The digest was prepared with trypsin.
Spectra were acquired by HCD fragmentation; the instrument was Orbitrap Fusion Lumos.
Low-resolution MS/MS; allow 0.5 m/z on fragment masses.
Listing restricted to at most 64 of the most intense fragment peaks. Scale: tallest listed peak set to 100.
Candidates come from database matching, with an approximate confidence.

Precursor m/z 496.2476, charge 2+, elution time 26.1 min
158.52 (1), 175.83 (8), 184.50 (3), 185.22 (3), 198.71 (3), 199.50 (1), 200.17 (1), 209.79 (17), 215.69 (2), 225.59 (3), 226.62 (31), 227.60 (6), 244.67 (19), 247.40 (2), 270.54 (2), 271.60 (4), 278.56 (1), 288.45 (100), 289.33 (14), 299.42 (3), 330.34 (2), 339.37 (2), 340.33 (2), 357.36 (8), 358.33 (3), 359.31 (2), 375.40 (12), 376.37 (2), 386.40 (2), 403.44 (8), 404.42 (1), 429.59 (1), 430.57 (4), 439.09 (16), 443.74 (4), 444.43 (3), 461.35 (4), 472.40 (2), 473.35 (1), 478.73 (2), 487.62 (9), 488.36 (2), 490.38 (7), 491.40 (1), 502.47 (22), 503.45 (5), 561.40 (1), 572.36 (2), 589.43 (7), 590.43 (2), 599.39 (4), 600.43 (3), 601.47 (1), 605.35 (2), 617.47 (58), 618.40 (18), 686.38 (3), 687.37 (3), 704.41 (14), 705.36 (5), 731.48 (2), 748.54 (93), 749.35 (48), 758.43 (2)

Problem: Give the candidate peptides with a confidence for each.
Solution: DKMDVDIR, 0.99

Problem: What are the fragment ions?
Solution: 288.45 [y2] | 748.54 [y6] | 617.47 [y5] | 749.35 [y6 13C] | 502.47 [y4] | 618.40 [y5 13C] | 439.09 [y7^2] | 704.41 [b6] | 375.40 [b3] | 487.62 [prec-H2O^2] | 357.36 [b3-H2O] | 403.44 [y3] | 490.38 [b4] | 589.43 [b5] | 503.45 [y4 13C] | 705.36 [b6 13C] | 599.39 [y5-H2O] | 686.38 [b6-H2O] | 472.40 [b4-H2O] | 590.43 [b5 13C] | 376.37 [b3 13C] | 491.40 [b4 13C] | 404.42 [y3 13C]

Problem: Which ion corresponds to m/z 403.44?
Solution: At m/z 403.44: y3, corresponding to the last 3 residues (DIR), charge 1+.